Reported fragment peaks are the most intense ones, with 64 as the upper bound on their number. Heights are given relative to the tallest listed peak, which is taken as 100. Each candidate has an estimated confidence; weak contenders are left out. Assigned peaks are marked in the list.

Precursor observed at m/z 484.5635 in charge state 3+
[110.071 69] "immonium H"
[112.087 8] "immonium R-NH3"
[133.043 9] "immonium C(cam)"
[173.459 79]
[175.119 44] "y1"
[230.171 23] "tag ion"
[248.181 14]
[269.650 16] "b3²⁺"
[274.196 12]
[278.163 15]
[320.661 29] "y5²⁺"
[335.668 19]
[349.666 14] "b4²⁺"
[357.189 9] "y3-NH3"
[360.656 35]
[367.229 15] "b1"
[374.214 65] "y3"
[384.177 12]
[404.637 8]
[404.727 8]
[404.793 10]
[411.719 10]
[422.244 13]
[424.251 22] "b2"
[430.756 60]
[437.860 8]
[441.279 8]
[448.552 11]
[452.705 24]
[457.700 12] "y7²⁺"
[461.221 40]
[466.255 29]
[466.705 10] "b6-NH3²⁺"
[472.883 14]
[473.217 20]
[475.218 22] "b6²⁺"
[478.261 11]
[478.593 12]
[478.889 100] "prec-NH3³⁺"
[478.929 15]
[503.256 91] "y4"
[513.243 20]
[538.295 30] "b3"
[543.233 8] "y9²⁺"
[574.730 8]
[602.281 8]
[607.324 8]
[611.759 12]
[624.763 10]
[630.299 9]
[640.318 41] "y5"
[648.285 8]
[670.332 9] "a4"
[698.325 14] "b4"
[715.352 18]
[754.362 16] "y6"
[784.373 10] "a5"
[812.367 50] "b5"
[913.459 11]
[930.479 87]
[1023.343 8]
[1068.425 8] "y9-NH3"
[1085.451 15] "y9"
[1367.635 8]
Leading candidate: [TMT6plex]-HGNC[Carbamidomethyl]NHEAQR - 99%
Modified residues: a TMT 6/10/11-plex tag on the N-terminus and carbamidomethylation on C4
Chemical formula: C54[13C]4H91N22[15N]O19S
Mass error: -0.0 ppm
Bonds covered: 8 of 9
Protein match: WAP four-disulfide core domain protein 8 (WFDC8, Q8IUA0)
Location: 101-110
Organism: Homo sapiens
Measured neutral mass: 1450.669 Da
Stretches of unproven order: A8-Q9

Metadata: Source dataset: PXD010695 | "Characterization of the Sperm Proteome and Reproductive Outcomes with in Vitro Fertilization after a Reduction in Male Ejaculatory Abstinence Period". The sample originates from Homo sapiens. Conditions of this sample: material: sperm from semen; clinical group: normal. enzyme=trypsin. Instrument: Orbitrap Fusion; fragmentation: HCD.